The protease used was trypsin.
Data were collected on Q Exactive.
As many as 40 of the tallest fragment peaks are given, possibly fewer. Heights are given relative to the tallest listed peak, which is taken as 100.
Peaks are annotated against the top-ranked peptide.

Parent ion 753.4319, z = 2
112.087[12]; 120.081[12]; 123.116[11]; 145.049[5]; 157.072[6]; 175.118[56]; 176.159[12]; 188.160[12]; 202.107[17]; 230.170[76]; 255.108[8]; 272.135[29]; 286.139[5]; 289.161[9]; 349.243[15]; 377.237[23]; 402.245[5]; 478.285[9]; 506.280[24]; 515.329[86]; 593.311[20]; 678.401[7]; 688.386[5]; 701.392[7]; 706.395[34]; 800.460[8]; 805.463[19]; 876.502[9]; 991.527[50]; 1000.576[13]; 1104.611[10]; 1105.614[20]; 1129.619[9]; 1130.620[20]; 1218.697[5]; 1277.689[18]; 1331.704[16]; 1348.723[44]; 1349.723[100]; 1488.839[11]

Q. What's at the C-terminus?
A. Arginine, R.

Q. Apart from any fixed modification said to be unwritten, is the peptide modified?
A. Yes. On the peptide: a TMT 6/10/11-plex tag on the N-terminus.

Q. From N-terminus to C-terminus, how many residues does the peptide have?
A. A total of 11 residues.

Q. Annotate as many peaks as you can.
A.
* 175.118 = y1 +R
* 289.161 = y2 +N
* 402.245 = y3 +I
* 515.329 = y4 +L
* 701.392 = y6 +AD
* 800.460 = y7 +V
* 1000.576 = y9 +SL
* 1129.619 = y10 +E
* 377.237 = b1 +(+229.16)-F
* 506.280 = b2 +E
* 593.311 = b3 +S
* 706.395 = b4 +L
* 805.463 = b5 +V
* 876.502 = b6 +A
* 991.527 = b7 +D
* 1104.611 = b8 +L
* 272.135 = y2-NH3
* 688.386 = b4-H2O
* 349.243 = a1
* 478.285 = a2
* 678.401 = a4
* 286.139 = internal-VAD
* 112.087 = immonium R-NH3
* 120.081 = immonium F
* 230.170 = tag ion

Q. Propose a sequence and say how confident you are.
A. (+229.16)-FESLVADLINR [99%]